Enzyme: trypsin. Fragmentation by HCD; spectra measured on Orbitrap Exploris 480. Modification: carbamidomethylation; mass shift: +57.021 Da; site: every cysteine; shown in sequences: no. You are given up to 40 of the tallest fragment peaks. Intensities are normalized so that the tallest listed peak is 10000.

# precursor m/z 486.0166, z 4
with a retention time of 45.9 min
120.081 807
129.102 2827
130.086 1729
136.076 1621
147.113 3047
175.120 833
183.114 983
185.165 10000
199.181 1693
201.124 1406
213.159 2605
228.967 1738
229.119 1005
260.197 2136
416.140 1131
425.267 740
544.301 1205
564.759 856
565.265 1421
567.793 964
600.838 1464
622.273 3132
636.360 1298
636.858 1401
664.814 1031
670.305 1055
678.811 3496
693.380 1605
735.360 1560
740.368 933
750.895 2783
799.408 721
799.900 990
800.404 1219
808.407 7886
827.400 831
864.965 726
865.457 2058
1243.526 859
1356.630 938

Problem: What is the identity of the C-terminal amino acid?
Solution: K, lysine.

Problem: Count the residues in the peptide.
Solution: A total of 16 residues.

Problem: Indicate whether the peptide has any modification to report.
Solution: No.

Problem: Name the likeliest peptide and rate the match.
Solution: VILDDNALYRHEELLK
P(correct): 99%
Alternatives: none in contention

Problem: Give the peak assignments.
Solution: 147.113 [y1], 260.197 [y2], 544.301 [y8 2+], 600.838 [y9 2+], 636.360 [y10 2+], 693.380 [y11 2+], 750.895 [y12 2+], 808.407 [y13 2+], 213.159 [b2], 129.102 [y1-H2O], 130.086 [y1-NH3], 799.408 [y13-H2O 2+], 799.900 [y13-NH3 2+], 185.165 [a2], 201.124 [LD-CO internal], 229.119 [LD internal], 416.140 [DDNA internal], 136.076 [Y immonium], 636.858 [y10 2+ isotope], 800.404 [y13-NH3 2+ isotope]

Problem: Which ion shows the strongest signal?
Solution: The signal at m/z 185.165 is annotated a2: the first 2 residues (VI), charge 1+, minus CO.

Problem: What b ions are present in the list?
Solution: b2.

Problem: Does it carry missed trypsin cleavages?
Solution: Total missed: 1 (after R10).

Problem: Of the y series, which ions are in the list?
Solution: y1, y2, y8, y9, y10, y11, y12 and y13.